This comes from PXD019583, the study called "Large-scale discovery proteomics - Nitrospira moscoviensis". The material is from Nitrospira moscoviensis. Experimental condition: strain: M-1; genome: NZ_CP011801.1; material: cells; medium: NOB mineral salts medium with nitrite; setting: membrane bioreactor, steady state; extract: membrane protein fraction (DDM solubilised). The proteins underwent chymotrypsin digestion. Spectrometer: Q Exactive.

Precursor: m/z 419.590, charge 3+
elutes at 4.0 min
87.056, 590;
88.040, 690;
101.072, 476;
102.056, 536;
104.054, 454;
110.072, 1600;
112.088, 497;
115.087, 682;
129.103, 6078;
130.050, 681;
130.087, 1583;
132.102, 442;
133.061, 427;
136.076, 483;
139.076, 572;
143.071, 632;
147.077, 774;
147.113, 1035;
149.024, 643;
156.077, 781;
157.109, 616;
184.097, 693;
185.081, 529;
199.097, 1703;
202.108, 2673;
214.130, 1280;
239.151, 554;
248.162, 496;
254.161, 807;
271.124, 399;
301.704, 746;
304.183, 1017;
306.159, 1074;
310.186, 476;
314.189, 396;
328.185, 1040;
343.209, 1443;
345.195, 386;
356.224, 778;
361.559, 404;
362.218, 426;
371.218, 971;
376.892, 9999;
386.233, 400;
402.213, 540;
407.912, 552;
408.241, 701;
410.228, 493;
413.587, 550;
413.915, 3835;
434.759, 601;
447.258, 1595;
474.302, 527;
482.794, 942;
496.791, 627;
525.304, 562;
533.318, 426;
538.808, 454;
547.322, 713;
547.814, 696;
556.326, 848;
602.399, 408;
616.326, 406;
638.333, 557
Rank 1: NRRVEVRVTK [0.80] or anything else [0.20]
Neutral mass: 1255.748 Da
What each peak is:
147.113 → y1
248.162 → y2
602.399 → y5
301.704 → y5²⁺
214.130 → b3²⁺
328.185 → b5²⁺
129.103 → y1-H2O
130.087 → y1-NH3
410.228 → b3-NH3
638.333 → b5-NH3
447.258 → b7-NH3²⁺
496.791 → b8-NH3²⁺
547.322 → b9-NH3²⁺
87.056 → a1
413.587 → precursor-H2O³⁺
413.915 → precursor-NH3³⁺
102.056 → immonium E
112.088 → immonium R-NH3